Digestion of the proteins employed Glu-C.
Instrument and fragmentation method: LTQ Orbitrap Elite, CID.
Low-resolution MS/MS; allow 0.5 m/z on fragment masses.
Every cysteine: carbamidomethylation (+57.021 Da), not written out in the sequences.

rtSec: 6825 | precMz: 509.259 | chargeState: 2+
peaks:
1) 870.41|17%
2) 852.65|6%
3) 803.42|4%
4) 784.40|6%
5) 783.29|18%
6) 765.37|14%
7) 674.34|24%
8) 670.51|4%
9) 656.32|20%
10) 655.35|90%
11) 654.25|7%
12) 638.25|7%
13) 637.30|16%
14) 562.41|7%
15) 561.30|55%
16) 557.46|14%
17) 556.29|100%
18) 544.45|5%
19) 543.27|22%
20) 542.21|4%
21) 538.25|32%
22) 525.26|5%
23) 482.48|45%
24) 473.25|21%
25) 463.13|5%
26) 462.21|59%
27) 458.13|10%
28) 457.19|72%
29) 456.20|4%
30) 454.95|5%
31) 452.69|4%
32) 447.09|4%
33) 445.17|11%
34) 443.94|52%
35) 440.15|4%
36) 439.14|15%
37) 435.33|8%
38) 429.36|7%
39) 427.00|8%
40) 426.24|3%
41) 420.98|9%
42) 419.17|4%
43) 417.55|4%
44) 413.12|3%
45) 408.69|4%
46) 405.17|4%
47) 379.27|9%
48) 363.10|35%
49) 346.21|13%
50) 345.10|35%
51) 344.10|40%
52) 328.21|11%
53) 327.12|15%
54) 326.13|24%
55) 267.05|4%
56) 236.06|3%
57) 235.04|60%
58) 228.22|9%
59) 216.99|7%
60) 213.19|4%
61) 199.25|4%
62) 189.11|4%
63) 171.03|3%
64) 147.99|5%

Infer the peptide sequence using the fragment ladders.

With m/z 509.259 and charge 2+, the precursor has a neutral mass of 1016.503 Da.

y ladder (C-terminus first), start = water + proton (19.018):
y1 147.99: +128.97 = E
y2 235.04: +87.05 = S
y3 363.10: +128.06 = K/Q
y4 462.21: +99.11 = V
y5 561.30: +99.09 = V
y6 674.34: +113.04 = L/I
y7 803.42: +129.08 = E
From the end of the y ladder to the whole peptide (MH+): 214.09 = possibly D + V, or L/I + T

With a proton (1.007) as the starting point, the b ladder from the N-terminus reads:
b 344.10: +343.09 = a gap of unknown composition
b 457.19: +113.09 = L/I
b 556.29: +99.10 = V
b 655.35: +99.06 = V
b 783.29: +127.94 = K/Q
b 870.41: +87.12 = S
Delta (MH+ - H2O - last b): 129.09 = E

What the steps support is <gap 214.09>ELVV(K/Q)SE; they leave the rest open. I and L are not distinguished.

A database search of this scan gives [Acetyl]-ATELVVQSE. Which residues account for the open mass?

214.09: [Acetyl]-AT, 214.095 by calculation
Calculated mass 1016.503 Da; observed 1016.503 Da.

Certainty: 99%
Peaks accounted for:
y1	147.99
y2	235.04
y3	363.10
y4	462.21
y5	561.30
y6	674.34
y7	803.42
b3	344.10
b4	457.19
b5	556.29
b6	655.35
b7	783.29
b8	870.41
y2-H2O	216.99
y5-H2O	543.27
b3-H2O	326.13
b4-H2O	439.14
b5-H2O	538.25
b6-H2O	637.30
b7-H2O	765.37
b4-H2O iso1	440.15
b4 iso1	458.13
y4 iso1	463.13
y5-H2O iso1	544.45
b5 iso1	557.46
y5 iso1	562.41
b6-H2O iso1	638.25
b7 iso1	784.40